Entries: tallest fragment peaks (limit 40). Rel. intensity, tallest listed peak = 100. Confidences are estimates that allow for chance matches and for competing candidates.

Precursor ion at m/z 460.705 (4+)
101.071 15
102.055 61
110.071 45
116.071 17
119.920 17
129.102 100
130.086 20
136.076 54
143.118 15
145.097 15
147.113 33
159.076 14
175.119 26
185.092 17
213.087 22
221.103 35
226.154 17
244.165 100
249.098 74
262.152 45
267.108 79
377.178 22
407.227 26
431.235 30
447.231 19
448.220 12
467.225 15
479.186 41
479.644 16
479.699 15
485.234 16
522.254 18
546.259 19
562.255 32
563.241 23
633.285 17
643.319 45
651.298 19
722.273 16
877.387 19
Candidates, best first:
* EHPDPGSKDPEEDYPK	firm, 99%
Modifications: none | Elemental formula: C79H114N20O31 | Cleavages seen: 8 of 15 | Protein's organism: Homo sapiens | Observed mass: 1838.791 Da
Annotation:
147.113  y1
244.165  y2
407.227  y3
522.254  y4
651.298  y5
877.387  y7
267.108  b2
479.186  b4
129.102  y1-H2O
130.086  y1-NH3
226.154  y2-H2O
633.285  y5-H2O
249.098  b2-H2O
102.055  a1
185.092  internal PD-CO
213.087  internal PD
485.234  internal PGSKD
110.071  imm. H
136.076  imm. Y

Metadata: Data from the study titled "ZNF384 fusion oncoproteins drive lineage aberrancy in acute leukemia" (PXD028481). The sample was obtained from Homo sapiens. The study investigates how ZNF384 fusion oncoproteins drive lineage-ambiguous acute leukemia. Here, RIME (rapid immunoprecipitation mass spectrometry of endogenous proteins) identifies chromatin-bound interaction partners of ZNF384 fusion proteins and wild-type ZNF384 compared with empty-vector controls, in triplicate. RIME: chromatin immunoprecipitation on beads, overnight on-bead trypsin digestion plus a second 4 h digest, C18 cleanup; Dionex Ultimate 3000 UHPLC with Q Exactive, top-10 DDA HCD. The protease used was trypsin. Tandem mass spectra were obtained on Q Exactive by means of HCD fragmentation.